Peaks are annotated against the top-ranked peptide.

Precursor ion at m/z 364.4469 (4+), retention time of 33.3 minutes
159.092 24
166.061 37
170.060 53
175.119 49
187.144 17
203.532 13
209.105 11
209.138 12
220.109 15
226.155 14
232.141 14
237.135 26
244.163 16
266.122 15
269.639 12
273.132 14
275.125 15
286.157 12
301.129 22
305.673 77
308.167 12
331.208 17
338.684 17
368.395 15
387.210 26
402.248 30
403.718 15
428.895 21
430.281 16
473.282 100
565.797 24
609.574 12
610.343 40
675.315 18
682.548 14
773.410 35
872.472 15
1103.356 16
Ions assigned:
| m/z | ion |
|---|---|
| 175.12 | y1+ +R |
| 402.25 | y3+ +VQ |
| 473.28 | y4+ +A |
| 610.34 | y5+ +H |
| 305.67 | y5++ |
| 773.41 | y6+ +Y |
| 387.21 | y6++ |
| 872.47 | y7+ +V |
| 428.90 | y10+++ +HQF |
| 308.17 | b3+ +AVH |
| 286.16 | y2-NH3+ |
| 565.80 | y9-NH3++ |
| 209.11 | internal HA |
| 209.14 | internal VH-CO |
| 237.14 | internal VH |
| 301.13 | internal YH |
Suggested sequence: AVHQFVYHAVQR (prob. 0.99)
PTMs: none
Formula: C67H99N21O16
Theoretical neutral mass: 1453.7579 Da
Mass error: +0.4 ppm
Explained intensity: 56%
Taxon: Cupriavidus metallidurans
Neutral mass: 1453.758 Da
Stretches of unproven order: A1-V2, Q4-F5, V10-Q11

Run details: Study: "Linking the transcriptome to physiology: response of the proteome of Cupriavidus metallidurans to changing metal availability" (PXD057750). Sample origin: Cupriavidus metallidurans CH34. Sample conditions: medium: Tris-buffered mineral salt medium with sodium gluconate. The peptides come from proteins digested with trypsin. Instrument and fragmentation method: Orbitrap Exploris 480, HCD.